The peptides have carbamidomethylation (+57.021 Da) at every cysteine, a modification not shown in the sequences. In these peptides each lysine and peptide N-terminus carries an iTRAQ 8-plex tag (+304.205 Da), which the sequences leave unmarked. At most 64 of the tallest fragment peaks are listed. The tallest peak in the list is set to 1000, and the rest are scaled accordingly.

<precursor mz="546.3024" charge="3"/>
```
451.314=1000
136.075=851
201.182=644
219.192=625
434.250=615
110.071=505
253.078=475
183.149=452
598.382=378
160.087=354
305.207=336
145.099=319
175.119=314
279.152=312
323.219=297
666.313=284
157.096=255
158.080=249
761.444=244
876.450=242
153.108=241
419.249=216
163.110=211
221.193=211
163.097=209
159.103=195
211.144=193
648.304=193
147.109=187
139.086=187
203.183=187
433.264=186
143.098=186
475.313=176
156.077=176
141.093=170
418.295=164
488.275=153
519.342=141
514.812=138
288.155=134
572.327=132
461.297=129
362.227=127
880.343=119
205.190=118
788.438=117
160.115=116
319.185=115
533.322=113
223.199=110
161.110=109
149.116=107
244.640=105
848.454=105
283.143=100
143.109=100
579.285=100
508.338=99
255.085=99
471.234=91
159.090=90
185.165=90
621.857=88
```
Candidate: NCSPIYFK, probability 0.99
PTMs: only the fixed ones; Molecular formula: C61[13C]14H117N17[15N]2O19S; Mass error: -3.1 ppm; Explained intensity: 24%; Bonds covered: 6 of 7; Measured neutral mass: 1635.885 Da; Order not fixed by the main ion series: P4-I5
Peak annotations:
- 136.075: Imm-Y
- 419.249: b1
- 451.314: y1
- 579.285: b2
- 598.382: y2
- 648.304: b3-H2O
- 666.313: b3
- 761.444: y3
- 848.454: a5
- 876.450: b5

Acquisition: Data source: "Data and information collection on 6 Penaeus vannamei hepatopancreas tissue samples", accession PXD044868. organism=Penaeus vannamei. Sample details: material: hepatopancreas; treatment: white spot syndrome virus infection; time: 12 h post infection. Proteins were proteolysed with trypsin. Acquisition instrument: Q Exactive HF.